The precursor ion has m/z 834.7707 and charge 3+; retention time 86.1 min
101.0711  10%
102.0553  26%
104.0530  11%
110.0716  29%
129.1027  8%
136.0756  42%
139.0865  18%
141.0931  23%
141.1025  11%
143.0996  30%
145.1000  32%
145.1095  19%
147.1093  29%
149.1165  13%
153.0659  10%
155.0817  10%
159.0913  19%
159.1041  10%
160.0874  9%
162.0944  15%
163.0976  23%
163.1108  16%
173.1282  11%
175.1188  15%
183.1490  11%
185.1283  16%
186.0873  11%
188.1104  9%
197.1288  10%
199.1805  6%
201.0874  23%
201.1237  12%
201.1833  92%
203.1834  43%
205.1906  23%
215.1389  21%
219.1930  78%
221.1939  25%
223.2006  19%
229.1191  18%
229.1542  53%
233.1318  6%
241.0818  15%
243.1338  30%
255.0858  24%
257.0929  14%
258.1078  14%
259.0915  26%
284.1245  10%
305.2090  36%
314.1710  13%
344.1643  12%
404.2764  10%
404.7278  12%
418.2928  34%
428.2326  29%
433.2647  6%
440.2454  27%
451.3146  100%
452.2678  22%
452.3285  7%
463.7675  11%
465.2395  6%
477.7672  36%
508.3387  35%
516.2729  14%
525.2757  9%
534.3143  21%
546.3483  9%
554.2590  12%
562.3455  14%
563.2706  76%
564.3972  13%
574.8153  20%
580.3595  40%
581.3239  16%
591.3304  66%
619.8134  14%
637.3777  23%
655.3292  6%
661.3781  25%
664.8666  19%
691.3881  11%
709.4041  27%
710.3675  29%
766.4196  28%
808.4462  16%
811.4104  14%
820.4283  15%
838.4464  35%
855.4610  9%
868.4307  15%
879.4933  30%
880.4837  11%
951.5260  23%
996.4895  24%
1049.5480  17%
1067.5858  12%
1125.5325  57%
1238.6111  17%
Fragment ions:
* 451.31 = y1+ +K(+304.21)
* 580.36 = y2+ +E
* 709.40 = y3+ +E
* 838.45 = y4+ +E
* 951.53 = y5+ +L
* 581.32 = b2+ +(+304.21)-FE
* 710.37 = b3+ +E
* 811.41 = b4+ +T
* 868.43 = b5+ +G
* 996.49 = b6+ +Q
* 1125.53 = b7+ +E
* 1238.61 = b8+ +L
* 562.35 = y2-H2O+
* 691.39 = y3-H2O+
* 820.43 = y4-H2O+
* 101.07 = imm Q
* 102.06 = imm E
* 305.21 = whole tag
Possible peptides:
  (+304.21)-FEETGQELAELLEEEK(+304.21): secure, 99%
Mods: an iTRAQ 8-plex tag on the N-terminus and an iTRAQ 8-plex tag on K16
Formula: C96[13C]14H176N24[15N]2O39
Precursor error: -3.8 ppm
Share of listed intensity explained: 23%
Cleavages seen: 12 of 15
Source protein: ADP-ribosylation factor-like protein 3 (ARL3, P36405)
Residues the ladder does not order: F1-E2, A9-L11

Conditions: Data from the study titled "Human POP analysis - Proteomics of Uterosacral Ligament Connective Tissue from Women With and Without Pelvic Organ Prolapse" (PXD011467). This one is from Homo sapiens. For digestion, trypsin was used. Mass spectrometer: Q Exactive.